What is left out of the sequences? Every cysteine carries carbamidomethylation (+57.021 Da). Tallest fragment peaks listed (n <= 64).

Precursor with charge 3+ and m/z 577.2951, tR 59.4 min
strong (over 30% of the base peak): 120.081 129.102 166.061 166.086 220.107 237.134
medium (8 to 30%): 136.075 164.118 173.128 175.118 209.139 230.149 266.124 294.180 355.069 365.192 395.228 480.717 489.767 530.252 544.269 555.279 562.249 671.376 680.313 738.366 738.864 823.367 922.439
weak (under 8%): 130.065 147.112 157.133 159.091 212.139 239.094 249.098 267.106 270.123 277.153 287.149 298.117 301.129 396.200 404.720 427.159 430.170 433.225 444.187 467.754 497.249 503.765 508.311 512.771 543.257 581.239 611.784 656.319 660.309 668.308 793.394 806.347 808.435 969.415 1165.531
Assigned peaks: 166.09 y(1), 294.18 y(2), 395.23 y(3), 508.31 y(4), 671.38 y(5), 808.44 y(6), 404.72 y(6)(2+), 544.27 y(12)(3+), 237.13 b(2), 365.19 b(3), 680.31 b(5), 793.39 b(6), 922.44 b(7), 530.25 b(8)(2+), 611.78 b(9)(2+), 277.15 y(2)-17, 738.37 y(11)-18(2+), 738.86 y(11)-17(2+), 209.14 a(2), 212.14 int. TK-18, 230.15 int. TK, 249.10 int. EH-18, 266.12 int. HQ, 267.11 int. EH, 301.13 int. HY, 430.17 int. EHY, 444.19 int. QWE, 543.26 int. IEHY, 120.08 immonium F, 136.08 immonium Y, 159.09 immonium W
First choice: VHQWEIEHYLTKF, probability 0.99
PTMs: none; Calculated monoisotopic mass: 1728.8624 Da; Share of listed intensity explained: 56%; Bond coverage: 11 of 12; Order taken from the database: W4-E5

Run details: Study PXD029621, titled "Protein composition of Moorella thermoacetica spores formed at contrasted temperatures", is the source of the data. Organism of origin: Moorella thermoacetica ATCC 39073. Peptides were generated by digestion with trypsin. The peptide ions were fragmented by HCD; the mass spectrometer was Exactive Plus.